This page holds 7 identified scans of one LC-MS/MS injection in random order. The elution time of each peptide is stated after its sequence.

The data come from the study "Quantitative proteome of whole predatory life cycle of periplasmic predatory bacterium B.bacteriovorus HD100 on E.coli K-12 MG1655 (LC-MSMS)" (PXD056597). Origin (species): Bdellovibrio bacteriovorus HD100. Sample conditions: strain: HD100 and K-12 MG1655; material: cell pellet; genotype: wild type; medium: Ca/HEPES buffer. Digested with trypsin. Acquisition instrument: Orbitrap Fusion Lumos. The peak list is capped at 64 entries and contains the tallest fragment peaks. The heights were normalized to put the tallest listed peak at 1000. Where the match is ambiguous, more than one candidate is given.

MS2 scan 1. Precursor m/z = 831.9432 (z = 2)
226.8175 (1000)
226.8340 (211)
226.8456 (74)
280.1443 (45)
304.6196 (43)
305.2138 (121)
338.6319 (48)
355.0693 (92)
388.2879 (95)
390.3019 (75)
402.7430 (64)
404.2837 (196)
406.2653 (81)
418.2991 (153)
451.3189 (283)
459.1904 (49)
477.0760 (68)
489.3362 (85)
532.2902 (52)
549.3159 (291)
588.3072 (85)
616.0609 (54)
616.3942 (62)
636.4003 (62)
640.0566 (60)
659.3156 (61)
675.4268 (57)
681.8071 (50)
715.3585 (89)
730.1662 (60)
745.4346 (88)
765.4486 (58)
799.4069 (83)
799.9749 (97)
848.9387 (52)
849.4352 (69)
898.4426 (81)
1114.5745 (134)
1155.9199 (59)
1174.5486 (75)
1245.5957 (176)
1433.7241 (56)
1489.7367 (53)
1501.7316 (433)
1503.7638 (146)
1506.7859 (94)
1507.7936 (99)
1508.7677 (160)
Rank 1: [TMTpro]-IAFEYADQVFR [secure]
Matched peaks: 549.32 y4; 898.44 y7 +YAD; 1174.55 y9 +FE; 1245.60 y10 +A; 418.30 b1 +[TMTpro]-I; 489.34 b2 +A; 636.40 b3 +F; 765.45 b4 +E; 1114.57 b7 +YAD; 532.29 y4-NH3; 390.30 a1; 305.21 intact tag
Eluted at 84.9 min

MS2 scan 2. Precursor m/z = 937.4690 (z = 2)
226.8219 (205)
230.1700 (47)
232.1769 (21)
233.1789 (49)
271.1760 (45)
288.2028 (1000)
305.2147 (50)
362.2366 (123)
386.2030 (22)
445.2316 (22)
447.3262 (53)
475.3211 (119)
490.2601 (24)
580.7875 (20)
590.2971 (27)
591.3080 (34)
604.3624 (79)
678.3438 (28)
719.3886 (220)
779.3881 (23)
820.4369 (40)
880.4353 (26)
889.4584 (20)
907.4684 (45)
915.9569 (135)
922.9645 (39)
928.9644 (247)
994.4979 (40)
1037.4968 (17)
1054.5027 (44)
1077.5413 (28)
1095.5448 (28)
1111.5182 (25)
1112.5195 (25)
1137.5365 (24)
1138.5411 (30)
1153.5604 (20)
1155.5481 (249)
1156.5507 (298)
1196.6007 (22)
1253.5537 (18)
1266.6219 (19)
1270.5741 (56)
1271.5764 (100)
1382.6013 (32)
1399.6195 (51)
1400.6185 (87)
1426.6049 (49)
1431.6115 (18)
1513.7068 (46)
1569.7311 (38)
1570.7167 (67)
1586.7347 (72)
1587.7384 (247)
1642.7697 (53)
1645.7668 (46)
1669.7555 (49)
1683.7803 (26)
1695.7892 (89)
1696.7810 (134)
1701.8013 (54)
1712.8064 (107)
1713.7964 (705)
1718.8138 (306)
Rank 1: [TMTpro]-GIEDTSSTTSTSDLR [secure]
Matched peaks: 288.20 y2 +LR; 490.26 y4 +SD; 591.31 y5 +T; 678.34 y6 +S; 779.39 y7 +T; 880.44 y8 +T; 1054.50 y10 +SS; 1155.55 y11 +T; 1270.57 y12 +D; 1399.62 y13 +E; 362.24 b1 +[TMTpro]-G; 475.32 b2 +I; 604.36 b3 +E; 719.39 b4 +D; 820.44 b5 +T; 907.47 b6 +S; 994.50 b7 +S; 1095.54 b8 +T; 1196.60 b9 +T; 1586.73 b13; 271.18 y2-NH3; 386.20 y3-NH3; 1137.54 y11-H2O; 1253.55 y12-NH3; 1382.60 y13-NH3; 889.46 b6-H2O; 1077.54 b8-H2O; 447.33 a2; 928.96 precursor-NH3++; 305.21 intact tag; 1138.54 y11-H2O M+1; 1156.55 y11 M+1
Eluted at 43.8 min

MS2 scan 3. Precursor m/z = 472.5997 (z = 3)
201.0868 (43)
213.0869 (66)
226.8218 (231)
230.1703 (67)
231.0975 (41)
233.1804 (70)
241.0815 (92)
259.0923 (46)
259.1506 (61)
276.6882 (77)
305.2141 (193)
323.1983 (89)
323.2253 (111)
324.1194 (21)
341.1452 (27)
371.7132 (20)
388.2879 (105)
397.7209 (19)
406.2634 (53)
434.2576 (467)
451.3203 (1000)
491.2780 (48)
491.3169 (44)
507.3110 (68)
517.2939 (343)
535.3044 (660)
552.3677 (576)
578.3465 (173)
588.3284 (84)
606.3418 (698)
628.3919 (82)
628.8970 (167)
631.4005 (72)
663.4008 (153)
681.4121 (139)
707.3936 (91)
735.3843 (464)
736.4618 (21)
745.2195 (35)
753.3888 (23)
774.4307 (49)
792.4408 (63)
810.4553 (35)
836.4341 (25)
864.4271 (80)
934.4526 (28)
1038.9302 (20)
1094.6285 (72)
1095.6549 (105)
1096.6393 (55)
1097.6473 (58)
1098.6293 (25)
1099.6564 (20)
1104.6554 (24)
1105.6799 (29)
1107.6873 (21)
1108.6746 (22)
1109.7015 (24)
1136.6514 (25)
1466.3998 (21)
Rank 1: [TMTpro]-ETAEETK[TMTpro] [secure]
Matched peaks: 451.32 y1 +K[TMTpro]; 552.37 y2 +T; 276.69 y2++; 681.41 y3 +E; 810.46 y4 +E; 434.26 b1 +[TMTpro]-E; 535.30 b2 +T; 606.34 b3 +A; 735.38 b4 +E; 864.43 b5 +E; 663.40 y3-H2O; 792.44 y4-H2O; 517.29 b2-H2O; 588.33 b3-H2O; 406.26 a1; 507.31 a2; 578.35 a3; 707.39 a4; 836.43 a5; 201.09 internal-AE; 213.09 internal-ET-H2O; 231.10 internal-ET; 241.08 internal-EE-H2O; 259.09 internal-EE; 305.21 intact tag
Eluted at 34.2 min

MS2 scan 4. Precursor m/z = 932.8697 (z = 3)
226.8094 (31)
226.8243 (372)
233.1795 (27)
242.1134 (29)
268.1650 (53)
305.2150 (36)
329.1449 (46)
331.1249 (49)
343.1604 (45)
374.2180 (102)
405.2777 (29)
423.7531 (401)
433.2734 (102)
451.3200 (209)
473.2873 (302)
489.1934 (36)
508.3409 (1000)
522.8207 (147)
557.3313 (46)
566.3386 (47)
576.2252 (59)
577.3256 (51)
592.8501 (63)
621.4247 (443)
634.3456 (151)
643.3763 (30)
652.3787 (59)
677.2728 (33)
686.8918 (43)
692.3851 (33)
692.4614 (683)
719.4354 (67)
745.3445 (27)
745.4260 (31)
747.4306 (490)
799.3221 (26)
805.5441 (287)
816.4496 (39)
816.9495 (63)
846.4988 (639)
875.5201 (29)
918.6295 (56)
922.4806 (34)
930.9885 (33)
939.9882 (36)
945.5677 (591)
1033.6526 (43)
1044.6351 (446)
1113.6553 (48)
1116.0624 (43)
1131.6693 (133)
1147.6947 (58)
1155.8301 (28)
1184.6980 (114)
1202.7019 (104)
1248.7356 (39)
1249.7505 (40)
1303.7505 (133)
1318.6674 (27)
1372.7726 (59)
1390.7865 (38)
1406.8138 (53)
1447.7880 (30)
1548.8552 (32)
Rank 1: [TMTpro]-QGSGLVVVSATSGTTNDLIALGK[TMTpro] [secure]
Matched peaks: 451.32 y1 +K[TMTpro]; 508.34 y2 +G; 621.42 y3 +L; 692.46 y4 +A; 805.54 y5 +I; 918.63 y6 +L; 1033.65 y7 +D; 1147.69 y8 +N; 1248.74 y9 +T; 1406.81 y11 +GT; 433.27 b1 +[TMTpro]-Q; 577.33 b3 +GS; 634.35 b4 +G; 747.43 b5 +L; 846.50 b6 +V; 945.57 b7 +V; 1044.64 b8 +V; 1131.67 b9 +S; 1202.70 b10 +A; 1303.75 b11 +T; 1390.79 b12 +S; 1548.86 b14 +GT; 1113.66 b9-H2O; 1184.70 b10-H2O; 1372.77 b12-H2O; 405.28 a1; 719.44 a5; 331.12 internal-TND; 343.16 internal-NDL; 305.22 intact tag
Eluted at 83.1 min

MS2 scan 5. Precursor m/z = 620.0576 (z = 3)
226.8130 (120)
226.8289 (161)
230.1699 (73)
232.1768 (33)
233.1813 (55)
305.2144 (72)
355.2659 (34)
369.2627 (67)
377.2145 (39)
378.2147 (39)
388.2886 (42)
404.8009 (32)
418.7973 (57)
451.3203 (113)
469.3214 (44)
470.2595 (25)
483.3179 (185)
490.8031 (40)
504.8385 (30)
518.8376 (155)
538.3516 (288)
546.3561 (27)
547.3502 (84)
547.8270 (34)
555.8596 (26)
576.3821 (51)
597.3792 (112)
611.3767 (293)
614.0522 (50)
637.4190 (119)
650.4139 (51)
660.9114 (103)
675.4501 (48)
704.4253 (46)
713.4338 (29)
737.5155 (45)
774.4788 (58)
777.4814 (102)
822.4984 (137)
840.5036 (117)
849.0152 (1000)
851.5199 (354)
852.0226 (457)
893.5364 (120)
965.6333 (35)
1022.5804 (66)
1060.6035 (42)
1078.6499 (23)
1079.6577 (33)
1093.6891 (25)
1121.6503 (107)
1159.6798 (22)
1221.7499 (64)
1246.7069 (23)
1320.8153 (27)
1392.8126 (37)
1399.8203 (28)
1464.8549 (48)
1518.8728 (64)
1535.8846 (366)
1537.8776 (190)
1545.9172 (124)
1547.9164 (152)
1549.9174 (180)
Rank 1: [TMTpro]-K[TMTpro]VEAGQVSK[TMTpro] [secure]
Matched peaks: 451.32 y1 +K[TMTpro]; 538.35 y2 +S; 637.42 y3 +V; 822.50 y5 +GQ; 893.54 y6 +A; 1022.58 y7 +E; 1121.65 y8 +V; 737.52 b1 +[TMTpro]-K[TMTpro]; 369.26 b1++; 418.80 b2++ +V; 965.63 b3 +E; 483.32 b3++; 518.84 b4++ +A; 1093.69 b5 +G; 547.35 b5++; 1221.75 b6 +Q; 611.38 b6++; 1320.82 b7 +V; 660.91 b7++; 704.43 b8++ +S; 614.05 precursor-H2O+++; 305.21 intact tag
Eluted at 44.2 min

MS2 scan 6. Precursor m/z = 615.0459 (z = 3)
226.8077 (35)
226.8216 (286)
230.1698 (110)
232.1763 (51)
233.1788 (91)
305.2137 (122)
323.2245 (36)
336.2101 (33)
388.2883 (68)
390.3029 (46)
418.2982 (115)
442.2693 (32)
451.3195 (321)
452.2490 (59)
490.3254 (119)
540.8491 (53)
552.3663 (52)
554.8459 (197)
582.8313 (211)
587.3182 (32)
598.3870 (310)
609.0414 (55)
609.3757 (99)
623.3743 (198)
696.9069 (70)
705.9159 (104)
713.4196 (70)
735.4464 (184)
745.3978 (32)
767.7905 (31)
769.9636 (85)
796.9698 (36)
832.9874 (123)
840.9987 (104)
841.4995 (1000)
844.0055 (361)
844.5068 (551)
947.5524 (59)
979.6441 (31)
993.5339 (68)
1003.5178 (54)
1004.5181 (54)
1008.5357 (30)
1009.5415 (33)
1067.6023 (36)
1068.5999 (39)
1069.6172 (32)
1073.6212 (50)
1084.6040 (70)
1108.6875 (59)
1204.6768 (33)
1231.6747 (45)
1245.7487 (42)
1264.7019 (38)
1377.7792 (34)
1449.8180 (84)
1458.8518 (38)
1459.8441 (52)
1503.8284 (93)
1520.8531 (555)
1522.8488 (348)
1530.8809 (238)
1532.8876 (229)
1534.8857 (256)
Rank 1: [TMTpro]-LK[TMTpro]EEHFK[TMTpro] [secure]
Matched peaks: 451.32 y1 +K[TMTpro]; 598.39 y2 +F; 735.45 y3 +H; 993.53 y5 +EE; 713.42 y6++ +K[TMTpro]; 418.30 b1 +[TMTpro]-L; 979.64 b3 +K[TMTpro]E; 490.33 b3++; 1108.69 b4 +E; 554.85 b4++; 1245.75 b5 +H; 623.37 b5++; 696.91 b6++ +F; 390.30 a1; 609.04 precursor-H2O+++; 609.38 precursor-NH3+++; 305.21 intact tag
Eluted at 49.9 min

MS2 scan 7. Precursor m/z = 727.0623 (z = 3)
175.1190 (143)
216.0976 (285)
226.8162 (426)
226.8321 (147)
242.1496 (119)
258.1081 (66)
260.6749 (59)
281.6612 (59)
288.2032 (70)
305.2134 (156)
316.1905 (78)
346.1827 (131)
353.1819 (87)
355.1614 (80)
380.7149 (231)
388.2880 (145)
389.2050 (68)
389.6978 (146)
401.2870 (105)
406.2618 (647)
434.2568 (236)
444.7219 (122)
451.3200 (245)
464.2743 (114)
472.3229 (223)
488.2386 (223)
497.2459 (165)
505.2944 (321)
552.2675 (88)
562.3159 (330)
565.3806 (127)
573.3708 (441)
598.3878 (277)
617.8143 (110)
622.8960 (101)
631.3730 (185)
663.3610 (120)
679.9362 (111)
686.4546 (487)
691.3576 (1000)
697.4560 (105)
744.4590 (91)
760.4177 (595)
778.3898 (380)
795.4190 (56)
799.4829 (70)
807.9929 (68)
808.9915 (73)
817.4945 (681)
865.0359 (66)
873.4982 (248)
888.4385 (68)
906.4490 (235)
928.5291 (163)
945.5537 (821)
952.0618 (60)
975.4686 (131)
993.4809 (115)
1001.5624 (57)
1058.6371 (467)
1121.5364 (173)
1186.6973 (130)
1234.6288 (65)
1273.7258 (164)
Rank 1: [TMTpro]-EAGESQSQLQMLTALLR [secure]
Matched peaks: 175.12 y1 +R; 288.20 y2 +L; 401.29 y3 +L; 472.32 y4 +A; 573.37 y5 +T; 686.45 y6 +L; 817.49 y7 +M; 945.55 y8 +Q; 1058.64 y9 +L; 1186.70 y10 +Q; 1273.73 y11 +S; 434.26 b1 +[TMTpro]-E; 505.29 b2 +A; 562.32 b3 +G; 691.36 b4 +E; 778.39 b5 +S; 906.45 b6 +Q; 993.48 b7 +S; 1121.54 b8 +Q; 1234.63 b9 +L; 799.48 y7-H2O; 928.53 y8-NH3; 464.27 y8-H2O++; 888.44 b6-H2O; 975.47 b7-H2O; 406.26 a1; 663.36 a4; 216.10 internal-SQ; 242.15 internal-QL; 258.11 internal-AGE; 305.21 intact tag
Eluted at 88.7 min